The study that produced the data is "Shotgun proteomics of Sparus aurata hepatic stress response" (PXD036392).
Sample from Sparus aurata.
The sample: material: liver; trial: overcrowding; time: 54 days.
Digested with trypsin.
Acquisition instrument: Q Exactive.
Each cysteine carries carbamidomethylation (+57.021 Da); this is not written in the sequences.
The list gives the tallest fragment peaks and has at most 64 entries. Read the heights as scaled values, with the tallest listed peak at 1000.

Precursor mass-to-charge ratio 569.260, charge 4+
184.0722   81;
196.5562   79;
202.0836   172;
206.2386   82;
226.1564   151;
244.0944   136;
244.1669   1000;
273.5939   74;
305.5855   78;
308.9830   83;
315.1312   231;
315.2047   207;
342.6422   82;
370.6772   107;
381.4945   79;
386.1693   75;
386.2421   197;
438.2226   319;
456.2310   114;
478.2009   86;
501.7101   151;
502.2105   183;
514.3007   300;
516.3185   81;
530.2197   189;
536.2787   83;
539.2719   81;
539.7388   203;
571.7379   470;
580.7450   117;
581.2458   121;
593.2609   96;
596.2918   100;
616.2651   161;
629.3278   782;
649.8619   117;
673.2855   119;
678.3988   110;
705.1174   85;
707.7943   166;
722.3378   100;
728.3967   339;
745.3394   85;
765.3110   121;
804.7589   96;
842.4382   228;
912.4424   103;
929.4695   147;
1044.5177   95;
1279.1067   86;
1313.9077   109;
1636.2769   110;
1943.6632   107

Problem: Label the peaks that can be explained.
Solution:
244.1669 → y2
315.2047 → y3
386.2421 → y4
514.3007 → y5
629.3278 → y6
728.3967 → y7
842.4382 → y8
929.4695 → y9
438.2226 → b4
539.2719 → b5
596.2918 → b6
370.6772 → b8++
501.7101 → b10++
530.2197 → b11++
580.7450 → b12++
616.2651 → b13++
673.2855 → b14++
478.2009 → b15+++
226.1564 → y2-H2O
912.4424 → y9-NH3
456.2310 → y9-H2O++
722.3378 → b8-H2O
571.7379 → b12-H2O++
707.7943 → b15-H2O++
765.3110 → b16-NH3++
184.0722 → internal-NS-H2O
202.0836 → internal-NS
244.0944 → internal-DQ
315.1312 → internal-DQA
386.1693 → internal-DQAA
502.2105 → b10++ isotope
581.2458 → b12++ isotope

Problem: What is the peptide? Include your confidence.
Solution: GRSHTGGSM[Oxidation]DGTANSNVDQAAPK
Certainty: near certain, 99%

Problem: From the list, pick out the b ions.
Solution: b4, b5, b6, b8, b10, b11, b12, b13, b14 and b15.

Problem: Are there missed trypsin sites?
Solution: 1, located after R2.

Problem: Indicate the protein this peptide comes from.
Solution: N-myc downstream regulated 1a (NDRG1, A0A671Y858), residues 389 to 411.